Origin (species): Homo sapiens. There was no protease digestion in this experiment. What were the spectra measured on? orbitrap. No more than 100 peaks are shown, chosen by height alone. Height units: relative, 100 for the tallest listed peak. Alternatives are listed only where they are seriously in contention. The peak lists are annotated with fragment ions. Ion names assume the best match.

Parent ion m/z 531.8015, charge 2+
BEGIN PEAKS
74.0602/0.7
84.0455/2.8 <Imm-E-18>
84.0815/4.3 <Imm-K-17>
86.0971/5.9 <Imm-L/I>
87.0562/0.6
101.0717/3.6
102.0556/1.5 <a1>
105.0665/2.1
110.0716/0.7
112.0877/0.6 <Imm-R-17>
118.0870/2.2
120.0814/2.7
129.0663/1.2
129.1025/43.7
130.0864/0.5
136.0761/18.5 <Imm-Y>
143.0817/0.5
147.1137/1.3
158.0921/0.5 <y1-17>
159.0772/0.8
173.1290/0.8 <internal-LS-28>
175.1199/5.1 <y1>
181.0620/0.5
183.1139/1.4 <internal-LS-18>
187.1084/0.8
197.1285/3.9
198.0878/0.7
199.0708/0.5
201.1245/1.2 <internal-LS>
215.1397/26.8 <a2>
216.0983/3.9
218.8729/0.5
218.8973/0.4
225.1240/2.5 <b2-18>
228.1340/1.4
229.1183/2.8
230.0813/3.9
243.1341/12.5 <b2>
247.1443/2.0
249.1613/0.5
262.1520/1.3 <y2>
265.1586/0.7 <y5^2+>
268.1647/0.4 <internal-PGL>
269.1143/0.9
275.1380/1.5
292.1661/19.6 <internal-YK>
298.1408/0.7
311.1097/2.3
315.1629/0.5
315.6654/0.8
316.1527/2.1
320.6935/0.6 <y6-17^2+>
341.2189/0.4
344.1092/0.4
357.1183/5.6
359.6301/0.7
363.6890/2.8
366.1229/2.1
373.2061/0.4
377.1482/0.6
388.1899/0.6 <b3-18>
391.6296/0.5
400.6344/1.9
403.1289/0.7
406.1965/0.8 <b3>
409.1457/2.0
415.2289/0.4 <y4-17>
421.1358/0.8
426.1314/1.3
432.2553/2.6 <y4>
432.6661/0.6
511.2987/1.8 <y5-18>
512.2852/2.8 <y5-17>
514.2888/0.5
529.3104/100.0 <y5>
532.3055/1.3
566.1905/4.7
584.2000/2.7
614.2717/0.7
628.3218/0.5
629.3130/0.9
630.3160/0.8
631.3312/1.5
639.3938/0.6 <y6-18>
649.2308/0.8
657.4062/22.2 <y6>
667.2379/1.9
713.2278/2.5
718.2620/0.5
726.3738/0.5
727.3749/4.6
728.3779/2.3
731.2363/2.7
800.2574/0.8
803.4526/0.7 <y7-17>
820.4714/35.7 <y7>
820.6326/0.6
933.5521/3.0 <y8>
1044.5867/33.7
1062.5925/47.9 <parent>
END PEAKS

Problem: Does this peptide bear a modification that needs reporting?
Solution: No, there is none to report.

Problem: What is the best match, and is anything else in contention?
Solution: EIYKPGLSR (prob. 99%)

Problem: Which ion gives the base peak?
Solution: That peak, m/z 529.3104, is y5: the last 5 residues (PGLSR), charge 1+.

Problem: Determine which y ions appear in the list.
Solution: y1, y2, y4, y5, y6, y7 and y8.